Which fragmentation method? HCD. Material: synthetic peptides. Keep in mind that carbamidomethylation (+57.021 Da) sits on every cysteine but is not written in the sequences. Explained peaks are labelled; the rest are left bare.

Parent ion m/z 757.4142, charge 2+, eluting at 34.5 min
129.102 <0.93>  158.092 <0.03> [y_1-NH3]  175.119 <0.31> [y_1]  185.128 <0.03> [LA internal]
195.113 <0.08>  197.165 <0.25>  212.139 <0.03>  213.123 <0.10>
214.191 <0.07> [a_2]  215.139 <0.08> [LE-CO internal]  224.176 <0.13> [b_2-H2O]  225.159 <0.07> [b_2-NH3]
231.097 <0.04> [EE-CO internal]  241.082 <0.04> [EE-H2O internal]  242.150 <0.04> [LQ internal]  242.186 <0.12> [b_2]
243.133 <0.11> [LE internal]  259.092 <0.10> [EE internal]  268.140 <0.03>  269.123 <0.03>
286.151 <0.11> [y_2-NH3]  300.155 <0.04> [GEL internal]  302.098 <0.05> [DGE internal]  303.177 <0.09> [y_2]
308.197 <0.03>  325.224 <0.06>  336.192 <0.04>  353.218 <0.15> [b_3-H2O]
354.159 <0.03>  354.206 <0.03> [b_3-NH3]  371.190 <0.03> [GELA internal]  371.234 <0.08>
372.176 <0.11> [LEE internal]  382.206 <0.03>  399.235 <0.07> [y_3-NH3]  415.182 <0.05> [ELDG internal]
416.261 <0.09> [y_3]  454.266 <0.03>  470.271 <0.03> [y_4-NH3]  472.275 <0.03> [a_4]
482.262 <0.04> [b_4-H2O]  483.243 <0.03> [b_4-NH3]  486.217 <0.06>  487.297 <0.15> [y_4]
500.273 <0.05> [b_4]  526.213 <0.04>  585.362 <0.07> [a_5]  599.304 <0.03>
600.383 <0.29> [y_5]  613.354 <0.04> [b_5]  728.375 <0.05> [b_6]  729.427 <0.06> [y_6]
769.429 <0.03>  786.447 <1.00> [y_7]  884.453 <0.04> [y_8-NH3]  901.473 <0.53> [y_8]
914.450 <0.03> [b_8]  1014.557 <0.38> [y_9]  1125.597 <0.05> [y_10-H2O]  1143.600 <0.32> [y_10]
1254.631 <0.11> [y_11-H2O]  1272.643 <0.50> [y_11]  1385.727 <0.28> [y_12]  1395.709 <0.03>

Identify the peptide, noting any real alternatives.
KLEELDGELALQR
ID confidence: 99%
Lower-ranked matches: none

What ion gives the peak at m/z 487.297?
What appears at m/z 487.297 is y_4, namely the last 4 residues (ALQR), charge 1+.

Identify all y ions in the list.
y1, y2, y3, y4, y5, y6, y7, y8, y9, y10, y11 and y12.

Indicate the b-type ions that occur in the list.
b2, b4, b5, b6 and b8.